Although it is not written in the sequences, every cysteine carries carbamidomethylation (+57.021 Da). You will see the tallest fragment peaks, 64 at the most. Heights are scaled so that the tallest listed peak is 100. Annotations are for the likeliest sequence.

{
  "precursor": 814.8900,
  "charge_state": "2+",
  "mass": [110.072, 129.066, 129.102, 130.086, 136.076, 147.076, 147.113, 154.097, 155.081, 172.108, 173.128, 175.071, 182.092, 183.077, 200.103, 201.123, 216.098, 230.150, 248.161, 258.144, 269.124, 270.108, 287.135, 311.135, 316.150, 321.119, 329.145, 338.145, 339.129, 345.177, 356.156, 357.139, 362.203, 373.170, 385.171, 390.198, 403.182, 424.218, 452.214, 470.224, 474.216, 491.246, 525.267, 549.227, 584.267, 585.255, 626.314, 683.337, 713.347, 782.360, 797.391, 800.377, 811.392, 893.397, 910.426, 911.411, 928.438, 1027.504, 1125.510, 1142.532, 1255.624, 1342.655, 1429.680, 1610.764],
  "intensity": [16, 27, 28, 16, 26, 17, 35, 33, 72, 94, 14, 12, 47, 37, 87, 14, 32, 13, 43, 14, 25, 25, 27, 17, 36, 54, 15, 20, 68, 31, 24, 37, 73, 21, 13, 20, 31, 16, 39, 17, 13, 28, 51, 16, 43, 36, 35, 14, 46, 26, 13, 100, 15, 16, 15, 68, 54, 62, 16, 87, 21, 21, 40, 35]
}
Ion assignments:
147.113,y1 +K
248.161,y2 +T
362.203,y3 +N
525.267,y4 +Y
626.314,y5 +T
713.347,y6 +S
800.377,y7 +S
928.438,y8 +Q
1027.504,y9 +V
1142.532,y10 +D
1255.624,y11 +L
1342.655,y12 +S
1429.680,y13 +S
200.103,b2 +QA
287.135,b3 +S
129.102,y1-H2O
130.086,y1-NH3
230.150,y2-H2O
345.177,y3-NH3
910.426,y8-H2O
911.411,y8-NH3
1125.510,y10-NH3
182.092,b2-H2O
183.077,b2-NH3
269.124,b3-H2O
270.108,b3-NH3
356.156,b4-H2O
357.139,b4-NH3
470.224,b5-NH3
584.267,b6-H2O
585.255,b6-NH3
683.337,b7-H2O
811.392,b8-H2O
172.108,a2
147.076,int(SS-CO)
173.128,int(SL-CO)
175.071,int(SS)
201.123,int(SL)
216.098,int(QS)
316.150,int(SLD)
403.182,int(SSLD)
136.076,imm Y
Candidates, best first:
- QASSLDVQSSTYNTK (prob. 99%)
Modifications: none
Formula: C67H109N19O28
Intensity explained: 73%
Bonds covered: 13 of 14
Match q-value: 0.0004
Source protein: SFRICE_009710 (LOC118269773, A0A2H1VL01)
Measured neutral mass: 1627.765 Da

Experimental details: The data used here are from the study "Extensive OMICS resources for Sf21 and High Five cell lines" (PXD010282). The study's record names Spodoptera frugiperda and Trichoplusia ni. The sample: strain: Sf21; material: cells; extract: tryptic peptides, high pH reversed-phase prefractionated; method: MaxQuant Andromeda peak list, HCD FTMS. The enzyme used for digestion was trypsin. Note that fragments of known charge are reported as if singly charged.